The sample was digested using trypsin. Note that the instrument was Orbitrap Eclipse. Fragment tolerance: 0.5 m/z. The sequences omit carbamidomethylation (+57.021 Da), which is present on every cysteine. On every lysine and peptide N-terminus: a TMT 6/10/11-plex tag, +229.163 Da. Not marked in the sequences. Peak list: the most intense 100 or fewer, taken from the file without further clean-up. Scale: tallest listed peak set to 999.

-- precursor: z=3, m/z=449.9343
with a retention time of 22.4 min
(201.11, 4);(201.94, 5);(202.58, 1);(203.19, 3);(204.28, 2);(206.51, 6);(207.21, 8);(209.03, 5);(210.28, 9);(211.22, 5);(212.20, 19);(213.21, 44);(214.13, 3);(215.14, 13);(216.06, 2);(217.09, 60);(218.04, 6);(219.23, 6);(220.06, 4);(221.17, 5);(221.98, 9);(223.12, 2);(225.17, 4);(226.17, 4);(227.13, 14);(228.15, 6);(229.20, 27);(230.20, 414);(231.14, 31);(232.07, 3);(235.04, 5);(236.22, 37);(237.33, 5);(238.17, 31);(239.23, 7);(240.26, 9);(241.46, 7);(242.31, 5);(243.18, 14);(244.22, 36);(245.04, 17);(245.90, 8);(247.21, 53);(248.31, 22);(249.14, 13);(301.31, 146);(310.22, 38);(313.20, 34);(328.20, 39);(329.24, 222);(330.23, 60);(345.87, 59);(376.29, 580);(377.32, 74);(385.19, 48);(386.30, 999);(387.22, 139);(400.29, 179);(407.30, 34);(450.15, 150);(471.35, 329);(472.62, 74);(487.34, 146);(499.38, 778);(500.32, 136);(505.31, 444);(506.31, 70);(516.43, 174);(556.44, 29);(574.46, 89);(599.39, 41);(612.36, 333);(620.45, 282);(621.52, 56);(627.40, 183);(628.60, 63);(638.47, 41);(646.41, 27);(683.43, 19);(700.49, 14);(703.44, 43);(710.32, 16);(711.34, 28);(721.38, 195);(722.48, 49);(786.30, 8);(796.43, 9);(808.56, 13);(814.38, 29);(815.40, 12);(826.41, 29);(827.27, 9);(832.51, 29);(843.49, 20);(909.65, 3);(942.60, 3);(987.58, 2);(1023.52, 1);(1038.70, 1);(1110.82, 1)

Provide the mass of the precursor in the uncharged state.
First m/z − 1.00728, then × 3: 1346.781 Da.

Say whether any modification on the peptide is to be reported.
None.

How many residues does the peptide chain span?
Residues: 8.

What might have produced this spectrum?
VGIQTDEK - very high, 99%

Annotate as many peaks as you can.
301.31,a1+
329.24,b1+
376.29,y1+
377.32,y1+ M+1
386.30,b2+
387.22,b2+ M+1
471.35,a3+
499.38,b3+
500.32,b3+ M+1
505.31,y2+
506.31,y2+ M+1
620.45,y3+
621.52,y3+ M+1
627.40,b4+
703.44,y4-H2O+
721.38,y4+
722.48,y4+ M+1
826.41,b6-NH3+
827.27,b6-NH3+ M+1
843.49,b6+

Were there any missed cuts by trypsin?
Missed cleavages: none.

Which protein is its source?
Glutathione reductase, mitochondrial (Gsr, P47791), residues 325 to 332.

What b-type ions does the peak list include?
b1, b2, b3, b4 and b6.